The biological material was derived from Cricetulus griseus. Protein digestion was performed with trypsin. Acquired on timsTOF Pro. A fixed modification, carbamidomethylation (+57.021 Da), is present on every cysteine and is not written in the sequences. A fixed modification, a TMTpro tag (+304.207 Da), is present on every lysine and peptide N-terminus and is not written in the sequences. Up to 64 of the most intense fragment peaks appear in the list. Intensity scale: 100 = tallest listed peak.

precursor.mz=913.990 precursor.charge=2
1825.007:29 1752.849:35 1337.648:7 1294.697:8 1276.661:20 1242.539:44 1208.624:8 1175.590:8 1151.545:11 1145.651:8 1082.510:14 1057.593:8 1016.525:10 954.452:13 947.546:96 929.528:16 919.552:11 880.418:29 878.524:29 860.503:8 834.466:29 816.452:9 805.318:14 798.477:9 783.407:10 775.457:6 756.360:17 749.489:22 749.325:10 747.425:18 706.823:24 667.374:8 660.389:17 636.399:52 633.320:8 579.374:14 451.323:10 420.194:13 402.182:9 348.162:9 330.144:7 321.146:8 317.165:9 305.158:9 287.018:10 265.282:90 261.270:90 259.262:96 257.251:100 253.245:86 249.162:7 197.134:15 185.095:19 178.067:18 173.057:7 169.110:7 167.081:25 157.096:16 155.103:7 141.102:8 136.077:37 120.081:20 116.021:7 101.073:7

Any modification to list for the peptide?
No, none to report.

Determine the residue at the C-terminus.
Leucine or isoleucine, i.e. L/I.

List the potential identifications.
NQLSSLPSYICQL
Confidence: near certain, 99%

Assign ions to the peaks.
m/z 420.194: y3+
m/z 880.418: y7+
m/z 660.389: b3+
m/z 747.425: b4+
m/z 834.466: b5+
m/z 947.546: b6+
m/z 1294.697: b9+
m/z 402.182: y3-H2O+
m/z 816.452: b5-H2O+
m/z 929.528: b6-H2O+
m/z 1276.661: b9-H2O+
m/z 919.552: a6+
m/z 749.325: int. PSYICQ
m/z 136.077: Imm-Y